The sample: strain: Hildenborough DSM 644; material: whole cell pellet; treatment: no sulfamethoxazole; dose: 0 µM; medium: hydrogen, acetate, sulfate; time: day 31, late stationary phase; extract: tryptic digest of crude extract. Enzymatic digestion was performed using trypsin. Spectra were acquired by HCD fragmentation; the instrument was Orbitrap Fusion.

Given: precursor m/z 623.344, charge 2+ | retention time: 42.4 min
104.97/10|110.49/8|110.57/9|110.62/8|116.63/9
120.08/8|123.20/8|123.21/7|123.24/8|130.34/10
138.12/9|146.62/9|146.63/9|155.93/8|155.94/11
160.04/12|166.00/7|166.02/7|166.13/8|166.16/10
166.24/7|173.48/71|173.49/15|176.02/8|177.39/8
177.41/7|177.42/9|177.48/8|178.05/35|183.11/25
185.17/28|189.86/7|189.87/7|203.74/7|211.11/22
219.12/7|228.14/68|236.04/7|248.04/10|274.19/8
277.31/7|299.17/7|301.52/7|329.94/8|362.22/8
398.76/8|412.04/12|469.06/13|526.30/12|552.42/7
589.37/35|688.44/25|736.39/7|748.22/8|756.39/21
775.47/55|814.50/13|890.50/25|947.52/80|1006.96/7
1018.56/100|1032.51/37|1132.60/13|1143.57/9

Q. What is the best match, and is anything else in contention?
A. LNAGDSVTLTVR - 99%

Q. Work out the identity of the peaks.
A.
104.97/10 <?>|110.49/8 <?>|110.57/9 <?>|110.62/8 <?>|116.63/9 <?>
120.08/8 <?>|123.20/8 <?>|123.21/7 <?>|123.24/8 <?>|130.34/10 <?>
138.12/9 <?>|146.62/9 <?>|146.63/9 <?>|155.93/8 <?>|155.94/11 <?>
160.04/12 <?>|166.00/7 <?>|166.02/7 <?>|166.13/8 <?>|166.16/10 <?>
166.24/7 <?>|173.48/71 <?>|173.49/15 <?>|176.02/8 <?>|177.39/8 <?>
177.41/7 <?>|177.42/9 <?>|177.48/8 <?>|178.05/35 <?>|183.11/25 <?>
185.17/28 <?>|189.86/7 <?>|189.87/7 <?>|203.74/7 <?>|211.11/22 <b2-NH3>
219.12/7 <?>|228.14/68 <b2>|236.04/7 <?>|248.04/10 <?>|274.19/8 <y2>
277.31/7 <?>|299.17/7 <b3>|301.52/7 <?>|329.94/8 <?>|362.22/8 <?>
398.76/8 <?>|412.04/12 <?>|469.06/13 <?>|526.30/12 <?>|552.42/7 <?>
589.37/35 <y5>|688.44/25 <y6>|736.39/7 <?>|748.22/8 <?>|756.39/21 <?>
775.47/55 <y7>|814.50/13 <?>|890.50/25 <y8>|947.52/80 <y9>|1006.96/7 <?>
1018.56/100 <y10>|1032.51/37 <?>|1132.60/13 <y11>|1143.57/9 <?>

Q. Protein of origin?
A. Ribosomal protein S1, putative (DVU_1469, Q72C15), residues 423 to 434.

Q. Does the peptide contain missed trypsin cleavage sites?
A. No site was missed.

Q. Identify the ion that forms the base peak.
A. m/z 1018.56: y10, the last 10 residues (AGDSVTLTVR), charge 1+.

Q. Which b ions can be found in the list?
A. b2 and b3.